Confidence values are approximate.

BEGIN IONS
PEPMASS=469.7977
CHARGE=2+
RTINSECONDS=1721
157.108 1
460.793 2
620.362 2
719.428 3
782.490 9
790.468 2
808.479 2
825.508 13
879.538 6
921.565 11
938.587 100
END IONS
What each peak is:
460.79  precursor-H2O^2+
620.36  b6-NH3
719.43  b7-NH3
782.49  y8
790.47  b8-NH3
938.59  precursor
Best candidate: RPGGRLVAL
How sure: weak, 60%
Alternative assignments: none
Observed mass: 937.581 Da

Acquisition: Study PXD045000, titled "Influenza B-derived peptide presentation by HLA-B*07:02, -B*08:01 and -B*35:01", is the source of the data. The sample originates from Homo sapiens. Recorded for this sample: strain: C1R.B*07:02; material: B-lymphoblastoid cells; genotype: transfected with HLA-B*07:02; treatment: uninfected; extract: HLA class I peptides immunopurified with W6/32 antibody; fraction: pool 7. No digest: the peptides were measured without adding a protease. Recorded on Q Exactive.